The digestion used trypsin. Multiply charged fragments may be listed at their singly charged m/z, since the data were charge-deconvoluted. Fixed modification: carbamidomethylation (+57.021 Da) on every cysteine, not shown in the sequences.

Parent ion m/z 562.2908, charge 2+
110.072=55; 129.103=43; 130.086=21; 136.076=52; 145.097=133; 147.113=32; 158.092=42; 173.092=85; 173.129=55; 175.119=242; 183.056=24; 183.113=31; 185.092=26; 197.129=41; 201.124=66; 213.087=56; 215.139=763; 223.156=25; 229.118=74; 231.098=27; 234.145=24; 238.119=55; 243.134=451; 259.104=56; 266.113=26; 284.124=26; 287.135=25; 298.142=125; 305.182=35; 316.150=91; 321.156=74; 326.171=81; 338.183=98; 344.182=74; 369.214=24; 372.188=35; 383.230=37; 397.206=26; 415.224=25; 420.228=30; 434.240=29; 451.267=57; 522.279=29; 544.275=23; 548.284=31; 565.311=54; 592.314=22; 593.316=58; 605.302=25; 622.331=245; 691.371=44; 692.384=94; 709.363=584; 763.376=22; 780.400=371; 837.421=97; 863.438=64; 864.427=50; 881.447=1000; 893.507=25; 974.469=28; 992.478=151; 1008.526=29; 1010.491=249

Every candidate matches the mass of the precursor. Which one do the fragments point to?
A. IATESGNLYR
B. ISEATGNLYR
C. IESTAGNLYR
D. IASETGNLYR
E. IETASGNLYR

Which one? E, IETASGNLYR. The number of matched b and y ions is 8 for A, 7 for B, 8 for C, 6 for D and 11 for E.

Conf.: secure
Peak labels:
mz,ion
136.076,Y immonium
145.097,int(TA-CO)
158.092,y1-NH3
173.092,int(TA)
175.119,y1
213.087,int(ET-H2O)
215.139,a2
231.098,int(ET)
243.134,b2
259.104,int(SGN)
321.156,y2-NH3
326.171,b3-H2O
338.183,y2
344.182,b3
372.188,int(SGNL)
397.206,b4-H2O
434.240,y3-NH3
451.267,y3
548.284,y4-NH3
565.311,y4
605.302,y5-NH3
622.331,y5
709.363,y6
763.376,y7-NH3
780.400,y7
863.438,y8-H2O
864.427,y8-NH3
881.447,y8
992.478,y9-H2O
1010.491,y9